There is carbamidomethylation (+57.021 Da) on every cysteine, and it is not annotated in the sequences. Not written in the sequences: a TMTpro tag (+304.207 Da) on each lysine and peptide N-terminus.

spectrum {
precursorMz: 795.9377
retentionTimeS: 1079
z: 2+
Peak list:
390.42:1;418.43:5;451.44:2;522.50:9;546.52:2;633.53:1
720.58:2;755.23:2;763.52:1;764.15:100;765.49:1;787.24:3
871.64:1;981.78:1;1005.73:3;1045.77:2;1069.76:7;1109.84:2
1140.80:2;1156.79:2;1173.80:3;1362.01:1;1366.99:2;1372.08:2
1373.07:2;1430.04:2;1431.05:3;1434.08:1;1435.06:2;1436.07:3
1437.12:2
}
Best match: IQSSSM[Oxidation]DAK
Reliability: 99%
Runners-up: none found
Mass error: +1.8 ppm
Intensity explained: 21%
Protein: Engulfment and cell motility protein 1 (ELMO1, Q92556)
Protein positions: 92-100
Observed mass: 1589.861 Da
Order not shown by the fragments: S5-D7
Matched peaks:
| m/z | ion |
|---|---|
| 522.50 | y2 |
| 1069.76 | b7 |
| 418.43 | b1 |
| 1173.80 | y8 |
| 787.24 | prec-18(2+) |
| 546.52 | b2 |
| 451.44 | y1 |
| 720.58 | b4 |
| 1140.80 | b8 |
| 390.42 | a1 |
| 633.53 | b3 |

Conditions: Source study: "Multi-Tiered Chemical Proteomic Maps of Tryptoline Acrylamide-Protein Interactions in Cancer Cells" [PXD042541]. The sample originates from Homo sapiens. Sample details: strain: Ramos; material: cells. The peptides result from digestion with trypsin. The spectra were recorded with CID fragmentation. Expect fragment mass errors of up to 0.5 m/z.